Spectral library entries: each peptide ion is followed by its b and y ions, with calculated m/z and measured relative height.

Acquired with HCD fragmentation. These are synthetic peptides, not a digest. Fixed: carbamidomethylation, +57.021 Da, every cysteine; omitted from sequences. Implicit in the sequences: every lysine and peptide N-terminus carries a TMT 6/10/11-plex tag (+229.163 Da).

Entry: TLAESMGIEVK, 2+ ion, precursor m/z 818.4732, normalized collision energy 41
331.2179 100 <b(1)>, 376.2757 92 <y(1)>, 444.3019 67 <b(2)>, 475.3441 49 <y(2)>, 515.3391 56 <b(3)>, 604.3867 30 <y(3)>, 644.3817 64 <b(4)>, 717.4708 8 <y(4)>, 731.4137 50 <b(5)>, 774.4922 22 <y(5)>
862.4542 20 <b(6)>, 905.5328 10 <y(6)>, 919.4756 53 <b(7)>, 992.5648 11 <y(7)>, 1032.5597 16 <b(8)>, 1121.6074 3 <y(8)>, 1161.6023 13 <b(9)>, 1192.6445 6 <y(9)>, 1260.6707 2 <b(10)>, 1305.7285 2 <y(10)>

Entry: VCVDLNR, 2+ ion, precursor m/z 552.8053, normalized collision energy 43
175.1190 83 <y(1)>, 289.1619 9 <y(2)>, 329.2386 34 <b(1)>, 402.2459 100 <y(3)>, 489.2693 50 <b(2)>, 517.2729 6 <y(4)>, 588.3377 15 <b(3)>, 616.3413 5 <y(5)>, 703.3646 100 <b(4)>, 776.3719 17 <y(6)>
816.4487 5 <b(5)>

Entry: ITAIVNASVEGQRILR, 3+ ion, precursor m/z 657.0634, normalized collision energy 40
175.1190 56 <y(1)>, 279.1977 2 <y(4)^2>, 288.2030 7 <y(2)>, 343.2543 33 <b(1)>, 371.7378 32 <y(6)^2>, 401.2871 10 <y(3)>, 436.2591 3 <y(7)^2>, 444.3019 21 <b(2)>, 485.7932 3 <y(8)^2>, 515.3391 79 <b(3)>
529.3093 4 <y(9)^2>, 564.8278 5 <y(10)^2>, 621.8493 6 <y(11)^2>, 628.4232 100 <b(4)>, 671.3835 9 <y(12)^2>, 727.4915 44 <b(5)>, 727.9255 6 <y(13)^2>, 742.4683 11 <y(6)>, 763.4441 10 <y(14)^2>, 784.9515 12 <b(13)^2>
813.9680 27 <y(15)^2>, 841.5345 21 <b(6)>, 871.5108 7 <y(7)>, 898.0356 9 <b(15)^2>, 912.5716 7 <b(7)>, 970.5792 5 <y(8)>, 999.6036 8 <b(8)>, 1057.6113 7 <y(9)>, 1128.6484 5 <y(10)>, 1242.6913 9 <y(11)>
1341.7598 7 <y(12)>, 1412.7947 1 <b(12)>, 1454.8438 2 <y(13)>, 1525.8809 1 <y(14)>

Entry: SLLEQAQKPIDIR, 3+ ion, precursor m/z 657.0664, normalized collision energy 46
175.1190 40 <y(1)>, 288.2030 100 <y(2)>, 317.2022 21 <b(1)>, 403.2299 2 <y(3)>, 430.2863 24 <b(2)>, 543.3704 18 <b(3)>, 613.3668 6 <y(5)>, 672.4130 17 <b(4)>, 678.9162 2 <b(8)^2>, 800.4716 12 <b(5)>
871.5087 6 <b(6)>, 999.5672 5 <b(7)>

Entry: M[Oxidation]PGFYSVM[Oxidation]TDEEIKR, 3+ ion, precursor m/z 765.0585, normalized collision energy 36
175.1190 35 <y(1)>, 266.6920 3 <y(2)^2>, 323.2341 19 <y(3)^2>, 377.2056 51 <b(1)>, 387.7554 24 <y(4)^2>, 452.2767 100 <y(5)^2>, 509.7902 28 <y(6)^2>, 531.2798 5 <b(3)>, 532.3768 3 <y(2)>, 633.8317 3 <y(8)^2>
645.4609 7 <y(3)>, 678.3483 16 <b(4)>, 683.3659 4 <y(9)^2>, 726.8819 5 <y(10)^2>, 774.5035 7 <y(4)>, 808.4136 5 <y(11)^2>, 841.4116 8 <b(5)>, 881.9478 3 <y(12)^2>, 903.5461 19 <y(5)>, 910.4585 8 <y(13)^2>
928.4436 16 <b(6)>, 958.9849 35 <y(14)^2>, 1018.5731 12 <y(6)>, 1027.5120 9 <b(7)>, 1119.6207 19 <y(7)>, 1266.6561 5 <y(8)>, 1452.7566 3 <y(10)>, 1762.8883 1 <y(12)>

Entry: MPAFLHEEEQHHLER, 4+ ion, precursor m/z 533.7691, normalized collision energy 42
175.1190 75 <y(1)>, 277.6559 35 <y(4)^2>, 304.1616 20 <y(2)>, 346.1854 11 <y(5)^2>, 361.2107 82 <b(1)>, 417.2456 57 <y(3)>, 448.5411 7 <y(10)^3>, 458.2635 17 <b(2)>, 463.7596 14 <b(6)^2>, 528.2809 24 <b(7)^2>
529.3006 100 <b(3)>, 554.3045 62 <y(4)>, 592.8022 18 <b(8)^2>, 603.7785 8 <y(9)^2>, 657.3235 7 <b(9)^2>, 672.3080 7 <y(10)^2>, 676.3690 74 <b(4)>, 691.3634 28 <y(5)>, 789.4531 36 <b(5)>, 819.4220 9 <y(6)>
926.5120 7 <b(6)>, 948.4646 5 <y(7)>, 1077.5072 10 <y(8)>, 1206.5498 10 <y(9)>